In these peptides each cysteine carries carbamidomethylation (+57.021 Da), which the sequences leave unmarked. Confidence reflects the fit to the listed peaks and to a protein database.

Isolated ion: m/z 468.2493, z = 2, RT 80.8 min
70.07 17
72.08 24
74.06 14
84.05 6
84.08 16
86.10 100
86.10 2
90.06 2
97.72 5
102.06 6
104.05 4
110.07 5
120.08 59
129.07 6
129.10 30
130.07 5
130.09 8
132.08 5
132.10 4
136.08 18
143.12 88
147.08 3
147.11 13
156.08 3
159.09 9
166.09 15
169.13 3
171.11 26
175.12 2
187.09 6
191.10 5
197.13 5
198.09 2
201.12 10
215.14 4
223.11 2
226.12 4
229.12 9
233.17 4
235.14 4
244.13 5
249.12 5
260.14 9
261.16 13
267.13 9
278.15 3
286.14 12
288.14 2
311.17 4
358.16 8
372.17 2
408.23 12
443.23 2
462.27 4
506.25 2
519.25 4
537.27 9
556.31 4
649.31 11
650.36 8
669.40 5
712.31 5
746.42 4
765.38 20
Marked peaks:
147.11  y1+ +K
261.16  y2+ +N
408.23  y3+ +F
537.27  y4+ +E
650.36  y5+ +L
765.38  y6+ +D
171.11  b2+ +GL
286.14  b3+ +D
129.10  y1-H2O+
130.09  y1-NH3+
244.13  y2-NH3+
519.25  y4-H2O+
143.12  a2+
201.12  LD-CO internal
229.12  LD internal
358.16  DLE internal
84.05  immonium E-H2O
84.08  immonium K-NH3
86.10  immonium L/I
102.06  immonium E
120.08  immonium F
Putative peptide: GLDLEFNK (prob. 99%)
Modified residues: none; Chemical formula: C42H66N10O14; Error: +8.6 ppm; Bonds covered: 6 of 7; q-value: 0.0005; Measured neutral mass: 934.484 Da; Peptide ends: one end was not made by the enzyme; Order not shown by the fragments: G1-L2

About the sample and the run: Taxon: Nematostella vectensis. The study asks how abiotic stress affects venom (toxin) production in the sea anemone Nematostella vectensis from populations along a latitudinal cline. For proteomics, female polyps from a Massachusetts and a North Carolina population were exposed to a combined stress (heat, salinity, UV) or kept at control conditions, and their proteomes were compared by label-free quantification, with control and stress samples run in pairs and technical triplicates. Conditions of this sample: material: whole polyps (3 females pooled); strain: North Carolina population; treatment: control (20 °C, normal conditions). Protein digestion was performed with trypsin. Precursors were fragmented using HCD; instrument: Q Exactive.